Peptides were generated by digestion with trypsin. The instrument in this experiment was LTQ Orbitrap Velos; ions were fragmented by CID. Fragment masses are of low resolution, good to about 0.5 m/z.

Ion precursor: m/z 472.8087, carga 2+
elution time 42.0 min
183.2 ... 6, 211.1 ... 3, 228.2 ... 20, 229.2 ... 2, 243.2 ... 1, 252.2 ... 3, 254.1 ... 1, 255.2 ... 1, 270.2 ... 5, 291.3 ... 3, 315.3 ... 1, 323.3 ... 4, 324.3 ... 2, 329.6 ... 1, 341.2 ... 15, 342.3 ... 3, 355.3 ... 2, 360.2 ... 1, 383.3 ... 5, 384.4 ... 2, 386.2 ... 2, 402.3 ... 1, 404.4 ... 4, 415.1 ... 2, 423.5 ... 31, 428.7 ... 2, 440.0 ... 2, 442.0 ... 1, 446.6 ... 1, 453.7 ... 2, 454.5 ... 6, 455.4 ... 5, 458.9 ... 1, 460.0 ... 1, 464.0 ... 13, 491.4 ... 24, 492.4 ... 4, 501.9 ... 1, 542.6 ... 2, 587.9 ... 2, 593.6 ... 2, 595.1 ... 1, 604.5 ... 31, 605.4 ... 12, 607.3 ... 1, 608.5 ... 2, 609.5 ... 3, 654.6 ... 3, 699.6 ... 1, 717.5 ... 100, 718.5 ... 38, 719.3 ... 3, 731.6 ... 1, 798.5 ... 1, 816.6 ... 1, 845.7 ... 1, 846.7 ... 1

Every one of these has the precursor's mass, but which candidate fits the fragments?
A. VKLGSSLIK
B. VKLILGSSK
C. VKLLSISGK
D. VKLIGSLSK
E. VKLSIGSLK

C. How many b and y ions match? 9 for A, 9 for B, 12 for C, 9 for D and 9 for E.

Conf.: 0.99
Identified fragments:
211.1	b2-NH3
228.2	b2
291.3	y3
323.3	b3-H2O
341.2	b3
404.4	y4
423.5	y8^2+
454.5	b4
464.0	p-H2O^2+
491.4	y5
492.4	y5 isotope
604.5	y6
605.4	y6 isotope
654.6	b6
717.5	y7
718.5	y7 isotope